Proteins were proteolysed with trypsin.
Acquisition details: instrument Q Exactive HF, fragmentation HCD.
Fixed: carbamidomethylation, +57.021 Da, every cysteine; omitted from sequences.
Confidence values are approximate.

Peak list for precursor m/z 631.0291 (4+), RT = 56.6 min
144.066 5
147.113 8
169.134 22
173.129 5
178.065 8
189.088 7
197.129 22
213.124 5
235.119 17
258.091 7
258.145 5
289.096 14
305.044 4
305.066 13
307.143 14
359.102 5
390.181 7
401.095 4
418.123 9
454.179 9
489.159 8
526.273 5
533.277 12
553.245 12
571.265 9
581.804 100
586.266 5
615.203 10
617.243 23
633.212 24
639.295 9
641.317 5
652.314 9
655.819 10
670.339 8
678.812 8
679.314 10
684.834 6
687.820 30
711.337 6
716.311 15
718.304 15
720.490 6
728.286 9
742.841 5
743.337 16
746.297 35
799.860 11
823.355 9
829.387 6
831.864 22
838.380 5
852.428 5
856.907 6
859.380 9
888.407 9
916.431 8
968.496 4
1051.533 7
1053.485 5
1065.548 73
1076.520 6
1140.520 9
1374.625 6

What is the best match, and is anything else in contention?
  CPCASGLLCQPHSHSLVYM(ox)CK (prob. 99%)

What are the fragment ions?
  147.113 y1+
  235.119 int(PH)
  258.091 b2+
  258.145 int(SGL)
  289.096 int(CQ)
  307.143 y2+
  390.181 y3-CH4SO+
  418.123 b3+
  454.179 y3+
  489.159 b4+
  553.245 y4-CH4SO+
  586.266 int(PCASGL)
  615.203 b6-H2O+
  617.243 y4+
  633.212 b6+
  639.295 y10++
  652.314 y5-CH4SO+
  655.819 y11-CH4SO++
  678.812 y11-H2O++
  679.314 y11-H2O++ 13C
  687.820 y11++
  716.311 y5+
  718.304 a7+
  728.286 b7-H2O+
  742.841 y12-H2O++
  743.337 y12-NH3++
  746.297 b7+
  799.860 y13-CH4SO++
  823.355 y13-NH3++
  831.864 y13++
  852.428 y7-CH4SO+
  859.380 b8+
  888.407 y14++
  916.431 y7+
  1053.485 y8+
  1076.520 y9-CH4SO+
  1140.520 y9+
  1374.625 y11+